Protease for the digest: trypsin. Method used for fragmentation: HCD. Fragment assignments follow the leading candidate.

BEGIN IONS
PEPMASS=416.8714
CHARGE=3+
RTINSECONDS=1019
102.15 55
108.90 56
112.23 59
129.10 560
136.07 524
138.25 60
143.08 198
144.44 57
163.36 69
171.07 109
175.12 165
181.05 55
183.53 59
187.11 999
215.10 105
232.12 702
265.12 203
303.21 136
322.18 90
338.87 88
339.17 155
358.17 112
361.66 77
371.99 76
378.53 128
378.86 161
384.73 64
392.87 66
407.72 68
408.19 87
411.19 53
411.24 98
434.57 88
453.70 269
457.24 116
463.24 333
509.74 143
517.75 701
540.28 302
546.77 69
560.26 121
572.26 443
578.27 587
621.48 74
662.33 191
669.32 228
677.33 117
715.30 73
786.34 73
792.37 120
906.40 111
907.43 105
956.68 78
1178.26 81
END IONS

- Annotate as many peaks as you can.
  [(175.12, "y1"), (187.11, "a2"), (215.10, "b2"), (232.12, "y3^2"), (303.21, "y2"), (339.17, "y5^2"), (358.17, "KND internal"), (378.53, "y9^3"), (378.86, "y9^3 isotope"), (411.19, "precursor-NH3^3"), (453.70, "y7^2"), (457.24, "b4"), (463.24, "y3"), (517.75, "y8^2"), (560.26, "y4-H2O"), (572.26, "b5"), (578.27, "y4"), (677.33, "y5"), (786.34, "b7"), (792.37, "y6"), (906.40, "y7")]

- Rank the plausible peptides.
  DVKNDVN[Deamidated]C[Carbamidomethyl]KR - 99%